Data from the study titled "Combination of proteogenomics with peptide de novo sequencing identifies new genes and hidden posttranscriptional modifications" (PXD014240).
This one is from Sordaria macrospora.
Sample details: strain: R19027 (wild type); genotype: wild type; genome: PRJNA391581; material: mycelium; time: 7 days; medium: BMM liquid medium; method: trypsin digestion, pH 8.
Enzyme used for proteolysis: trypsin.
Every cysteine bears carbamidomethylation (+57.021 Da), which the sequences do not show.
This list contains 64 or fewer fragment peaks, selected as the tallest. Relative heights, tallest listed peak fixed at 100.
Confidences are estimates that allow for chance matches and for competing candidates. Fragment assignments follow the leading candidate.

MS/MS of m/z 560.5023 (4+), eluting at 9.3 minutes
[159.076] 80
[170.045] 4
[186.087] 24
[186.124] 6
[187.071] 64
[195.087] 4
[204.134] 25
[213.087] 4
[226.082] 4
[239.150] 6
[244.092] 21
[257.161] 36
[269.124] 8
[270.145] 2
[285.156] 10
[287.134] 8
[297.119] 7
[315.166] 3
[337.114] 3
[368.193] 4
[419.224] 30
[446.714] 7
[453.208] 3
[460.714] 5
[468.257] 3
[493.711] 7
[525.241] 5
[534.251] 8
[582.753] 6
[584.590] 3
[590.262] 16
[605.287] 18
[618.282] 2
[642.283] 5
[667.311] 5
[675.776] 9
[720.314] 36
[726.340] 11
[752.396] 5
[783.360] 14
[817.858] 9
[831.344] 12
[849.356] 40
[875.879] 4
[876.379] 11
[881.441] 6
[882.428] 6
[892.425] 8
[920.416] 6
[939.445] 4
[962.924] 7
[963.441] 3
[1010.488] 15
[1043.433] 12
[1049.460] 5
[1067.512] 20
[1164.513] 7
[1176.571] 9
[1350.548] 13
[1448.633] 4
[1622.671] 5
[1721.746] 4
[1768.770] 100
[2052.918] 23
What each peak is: 204.134 (y2 +GK), 419.224 (y4 +SQ), 534.251 (y5 +D), 605.287 (y6 +A), 720.314 (y7 +D), 849.356 (y8 +E), 493.711 (y9++ +H), 1043.433 (y10 +G), 1768.770 (y16), 590.262 (y16+++), 2052.918 (y20), 187.071 (b2 +GE), 244.092 (b3 +G), 1067.512 (b11), 817.858 (b16++), 186.124 (y2-H2O), 315.166 (y3-NH3), 831.344 (y8-H2O), 875.879 (y16-H2O++), 876.379 (y16-NH3++), 226.082 (b3-H2O), 297.119 (b4-H2O), 453.208 (b6-H2O), 618.282 (b13-H2O++), 159.076 (a2), 186.087 (internal-QG), 195.087 (internal-GH), 285.156 (internal-GAGV), 468.257 (internal-PVRD), 726.340 (internal-PVRDEE)
Putative peptide: GEGAGVPVRDEEGHEDADSQGK (confidence 99%)
Elemental formula: C89H139N29O39 | Cleavages seen: 12 of 21 | Source protein: HAD-like protein (SMACR_06527, A0A8S8ZGS7) | Neutral mass: 2237.980 Da